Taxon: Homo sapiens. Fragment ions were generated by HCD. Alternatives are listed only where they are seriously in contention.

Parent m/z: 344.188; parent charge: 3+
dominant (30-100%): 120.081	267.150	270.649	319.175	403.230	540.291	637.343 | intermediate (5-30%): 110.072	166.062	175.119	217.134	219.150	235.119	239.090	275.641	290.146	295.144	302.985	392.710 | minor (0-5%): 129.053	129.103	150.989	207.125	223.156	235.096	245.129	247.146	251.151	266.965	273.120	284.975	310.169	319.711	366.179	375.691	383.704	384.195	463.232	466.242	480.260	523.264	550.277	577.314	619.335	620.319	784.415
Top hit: VFFPHLDR
Match probability: 99%
Chemical formula: C50H71N13O11 | Monoisotopic mass: 1029.5396 Da | Source protein: Nuclease EXOG, mitochondrial (EXOG, Q9Y2C4) | Position in protein: 279-286 | Organism: Homo sapiens | Neutral mass: 1029.542 Da
What each peak is: {"y_1": 175.119, "y_2": 290.146, "y_3": 403.230, "y_4": 540.291, "y_4^2": 270.649, "y_5": 637.343, "y_5^2": 319.175, "y_6": 784.415, "y_6^2": 392.710, "y_7^2": 466.242, "b_2": 247.146, "y_2-17": 273.120, "y_4-17": 523.264, "y_5-18": 619.335, "y_5-17": 620.319, "y_5-18^2": 310.169, "y_6-18^2": 383.704, "y_6-17^2": 384.195, "a_2": 219.150, "int(PH-28)": 207.125, "int(FP-28)": 217.134, "int(HL-28)": 223.156, "int(PH)": 235.119, "int(FP)": 245.129, "int(HL)": 251.151, "int(FF-28)": 267.150, "int(FF)": 295.144, "int(HLD)": 366.179, "int(PHLD)": 463.232, "immonium H": 110.072, "immonium F": 120.081}